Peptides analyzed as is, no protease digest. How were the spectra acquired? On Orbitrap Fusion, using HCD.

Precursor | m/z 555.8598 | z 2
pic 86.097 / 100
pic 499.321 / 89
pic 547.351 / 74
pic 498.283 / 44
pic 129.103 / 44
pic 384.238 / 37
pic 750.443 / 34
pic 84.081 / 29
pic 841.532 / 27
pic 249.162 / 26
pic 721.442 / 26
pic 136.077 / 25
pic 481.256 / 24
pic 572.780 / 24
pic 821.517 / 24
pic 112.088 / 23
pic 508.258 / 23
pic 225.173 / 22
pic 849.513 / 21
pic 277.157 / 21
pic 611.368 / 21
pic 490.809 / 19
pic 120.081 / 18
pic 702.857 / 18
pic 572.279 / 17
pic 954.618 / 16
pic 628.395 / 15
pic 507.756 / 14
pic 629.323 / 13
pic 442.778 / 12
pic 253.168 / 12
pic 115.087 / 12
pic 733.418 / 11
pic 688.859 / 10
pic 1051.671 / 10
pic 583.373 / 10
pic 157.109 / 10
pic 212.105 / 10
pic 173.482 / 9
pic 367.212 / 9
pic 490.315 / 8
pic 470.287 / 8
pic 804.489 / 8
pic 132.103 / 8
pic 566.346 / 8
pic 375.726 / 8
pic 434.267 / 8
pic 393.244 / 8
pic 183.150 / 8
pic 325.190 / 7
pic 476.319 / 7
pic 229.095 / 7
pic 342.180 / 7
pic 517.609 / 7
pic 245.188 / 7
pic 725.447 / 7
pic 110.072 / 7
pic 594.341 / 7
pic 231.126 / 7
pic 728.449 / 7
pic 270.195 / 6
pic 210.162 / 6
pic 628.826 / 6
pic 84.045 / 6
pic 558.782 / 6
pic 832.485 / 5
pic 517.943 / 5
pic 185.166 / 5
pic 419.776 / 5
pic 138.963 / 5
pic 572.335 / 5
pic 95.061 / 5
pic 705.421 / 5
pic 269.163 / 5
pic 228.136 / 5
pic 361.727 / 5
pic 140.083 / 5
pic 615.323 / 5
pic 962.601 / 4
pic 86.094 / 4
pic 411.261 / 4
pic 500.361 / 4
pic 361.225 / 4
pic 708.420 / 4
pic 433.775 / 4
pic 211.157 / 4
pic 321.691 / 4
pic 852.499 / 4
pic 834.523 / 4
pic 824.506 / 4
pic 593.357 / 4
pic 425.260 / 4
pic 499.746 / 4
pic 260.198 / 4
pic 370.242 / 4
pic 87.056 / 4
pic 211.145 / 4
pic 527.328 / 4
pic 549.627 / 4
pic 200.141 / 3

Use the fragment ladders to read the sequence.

For precursor m/z 555.8598 and charge 2+: neutral mass 1109.705 Da.

y series, C-terminal end first, starting from the mass of water plus a proton (19.018):
y1 132.103: +113.085 = L/I
y2 245.188: +113.085 = L/I
y4 500.361: +255.173 = a mass that would fit R + V
y ion 841.532: +341.171 = an unresolved gap
y ion 954.618: +113.086 = L/I
End of the y ladder to MH+: 156.09 = R

b series | from N-terminus | start H+ (1.007):
b2 270.195: +269.188 = a mass that would fit L/I + R
b3 384.238: +114.043 = N
b4 498.283: +114.045 = N
b5 611.368: +113.085 = L/I

Putting the steps together: RLNNL{255.173}LL. This is not a full sequence. L = Leu or Ile.

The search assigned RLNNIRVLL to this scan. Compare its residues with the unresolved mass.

RV weighs 255.170, for the gap of 255.173.
Its calculated mass is 1109.703 Da, and the precursor gives 1109.705.

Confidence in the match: firm, 99%
What each peak is:
86.097 → imm L/I
87.056 → imm N
112.088 → imm R-17
132.103 → y1
245.188 → y2
253.168 → b2-17
270.195 → b2
342.180 → LNN internal
367.212 → b3-17
375.726 → b6-17^2
384.238 → b3
425.260 → b7-17^2
433.775 → b7^2
470.287 → a4
481.256 → b4-17
490.315 → b8^2
498.283 → b4
500.361 → y4
547.351 → p-17^2
583.373 → a5
593.357 → b5-18
594.341 → b5-17
611.368 → b5
750.443 → b6-17
824.506 → y7-17
841.532 → y7
849.513 → b7-17
954.618 → y8
962.601 → b8-17